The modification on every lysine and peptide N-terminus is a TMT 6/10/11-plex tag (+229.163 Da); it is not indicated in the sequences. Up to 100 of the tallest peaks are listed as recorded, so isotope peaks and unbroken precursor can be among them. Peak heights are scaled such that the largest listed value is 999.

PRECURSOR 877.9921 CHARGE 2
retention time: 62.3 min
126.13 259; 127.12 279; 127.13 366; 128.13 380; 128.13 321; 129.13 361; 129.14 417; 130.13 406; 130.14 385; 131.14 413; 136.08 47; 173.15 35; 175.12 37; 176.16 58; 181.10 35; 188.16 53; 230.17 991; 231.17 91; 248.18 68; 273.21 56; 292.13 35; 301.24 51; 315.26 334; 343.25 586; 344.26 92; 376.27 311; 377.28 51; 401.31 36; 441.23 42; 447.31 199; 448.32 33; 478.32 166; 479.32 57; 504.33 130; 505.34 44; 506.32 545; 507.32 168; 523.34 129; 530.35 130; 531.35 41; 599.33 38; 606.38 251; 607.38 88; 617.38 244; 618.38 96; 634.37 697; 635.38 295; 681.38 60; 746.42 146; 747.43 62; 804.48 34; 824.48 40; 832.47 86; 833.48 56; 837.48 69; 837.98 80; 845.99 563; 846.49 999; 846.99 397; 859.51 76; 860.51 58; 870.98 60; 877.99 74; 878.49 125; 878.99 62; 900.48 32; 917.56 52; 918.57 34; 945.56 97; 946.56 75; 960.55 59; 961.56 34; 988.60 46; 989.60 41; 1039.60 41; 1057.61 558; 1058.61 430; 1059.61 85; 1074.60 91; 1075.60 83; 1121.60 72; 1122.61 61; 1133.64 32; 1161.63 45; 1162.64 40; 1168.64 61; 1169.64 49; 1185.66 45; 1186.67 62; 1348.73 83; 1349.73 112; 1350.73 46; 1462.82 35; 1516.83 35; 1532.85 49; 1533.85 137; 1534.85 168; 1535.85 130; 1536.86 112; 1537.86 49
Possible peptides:
1) LYQPTLESM[Oxidation]AK (prob. 0.99)
Modifications: oxidation on M9 | Calculated monoisotopic mass: 1753.9690 Da | Precursor mass error: +0.4 ppm | Explained intensity: 87% | Bonds covered: 9 of 10 | Source protein: 26S proteasome non-ATPase regulatory subunit 2 (Rpn1, Q9VW54) | Position in protein: 68-78 | Protein's organism: Drosophila melanogaster | Neutral mass: 1753.970 Da
Peak annotations:
126.13: reporter
127.12: reporter
127.13: reporter
128.13: reporter
128.13: reporter
129.13: reporter
129.14: reporter
130.13: reporter
130.14: reporter
131.14: reporter
136.08: immonium Y
230.17: intact tag
231.17: intact tag isotope
315.26: a1+
343.25: b1+
344.26: b1+ isotope
376.27: y1+
377.28: y1+ isotope
441.23: internal-PTLE
447.31: y2+
448.32: y2+ isotope
478.32: a2+
479.32: a2+ isotope
506.32: b2+
507.32: b2+ isotope
530.35: y3-CH4SO+
531.35: y3-CH4SO+ isotope
606.38: a3+
607.38: a3+ isotope
617.38: y4-CH4SO+
618.38: y4-CH4SO+ isotope
634.37: b3+
635.38: b3+ isotope
681.38: y4+
746.42: y5-CH4SO+
747.43: y5-CH4SO+ isotope
804.48: a5+
832.47: b5+
833.48: b5+ isotope
845.99: parent-CH4SO++
846.49: parent-CH4SO++ isotope
846.99: parent-CH4SO++ 2nd isotope
859.51: y6-CH4SO+
860.51: y6-CH4SO+ isotope
877.99: parent++
878.49: parent++ isotope
878.99: parent++ 2nd isotope
917.56: a6+
918.57: a6+ isotope
945.56: b6+
946.56: b6+ isotope
960.55: y7-CH4SO+
961.56: y7-CH4SO+ isotope
1057.61: y8-CH4SO+
1058.61: y8-CH4SO+ isotope
1059.61: y8-CH4SO+ 2nd isotope
1074.60: b7+
1075.60: b7+ isotope
1121.60: y8+
1122.61: y8+ isotope
1133.64: a8+
1161.63: b8+
1162.64: b8+ isotope
1185.66: y9-CH4SO+
1186.67: y9-CH4SO+ isotope
1348.73: y10-CH4SO+
1349.73: y10-CH4SO+ isotope
1350.73: y10-CH4SO+ 2nd isotope

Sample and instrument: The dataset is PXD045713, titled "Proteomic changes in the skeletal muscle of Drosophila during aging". Species of origin: Drosophila melanogaster. Conditions of this sample: run type: fraction series; strain: w1118; material: thorax (skeletal muscle), male; mixed conditions: age 1 week and 8 weeks; fraction: 2. The peptides come from proteins digested with trypsin. Recorded with HCD fragmentation (instrument: Orbitrap Fusion).